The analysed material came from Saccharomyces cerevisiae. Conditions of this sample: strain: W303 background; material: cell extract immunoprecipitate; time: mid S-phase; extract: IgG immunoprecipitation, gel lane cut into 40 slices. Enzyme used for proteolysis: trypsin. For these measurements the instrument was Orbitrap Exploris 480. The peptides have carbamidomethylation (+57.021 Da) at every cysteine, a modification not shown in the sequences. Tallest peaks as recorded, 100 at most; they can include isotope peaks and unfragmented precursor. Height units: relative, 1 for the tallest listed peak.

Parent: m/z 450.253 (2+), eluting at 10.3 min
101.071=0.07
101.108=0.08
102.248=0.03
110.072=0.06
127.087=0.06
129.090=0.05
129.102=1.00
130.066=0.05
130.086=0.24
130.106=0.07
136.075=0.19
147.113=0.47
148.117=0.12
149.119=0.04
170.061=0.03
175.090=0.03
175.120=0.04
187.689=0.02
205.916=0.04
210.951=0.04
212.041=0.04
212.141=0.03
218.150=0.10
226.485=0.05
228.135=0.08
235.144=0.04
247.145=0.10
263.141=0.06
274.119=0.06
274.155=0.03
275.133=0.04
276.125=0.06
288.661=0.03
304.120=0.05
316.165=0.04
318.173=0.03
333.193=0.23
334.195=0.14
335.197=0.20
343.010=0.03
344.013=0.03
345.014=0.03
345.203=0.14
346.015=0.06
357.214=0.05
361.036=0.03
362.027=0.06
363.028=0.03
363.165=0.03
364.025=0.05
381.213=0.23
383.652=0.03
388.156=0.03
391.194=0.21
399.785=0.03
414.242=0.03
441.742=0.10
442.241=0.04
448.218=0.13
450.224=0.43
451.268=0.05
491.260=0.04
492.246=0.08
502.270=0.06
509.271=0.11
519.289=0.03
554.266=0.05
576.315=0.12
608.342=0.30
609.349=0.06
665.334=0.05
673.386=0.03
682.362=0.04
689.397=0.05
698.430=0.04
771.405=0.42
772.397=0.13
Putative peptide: KYVQYAK (99%)
Monoisotopic mass: 898.4913 Da
Matched intensity: 52%
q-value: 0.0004
Protein's organism: Saccharomyces cerevisiae
Observed mass: 898.491 Da
Ions assigned:
129.102 → y1-18
147.113 → y1
771.405 → y6
608.342 → y5
130.086 → y1-17
381.213 → y3
136.075 → imm. Y
148.117 → y1 13C
509.271 → y4
441.742 → precursor-17(2+)
218.150 → y2
101.108 → a1
492.246 → y4-17
101.071 → imm. Q
130.106 → y1-18 13C
609.349 → y5 13C
502.270 → b4-17
665.334 → b5-17
491.260 → y4-18
442.241 → precursor-17(2+) 13C
682.362 → b5
363.165 → internal QYA
519.289 → b4
274.155 → b2-18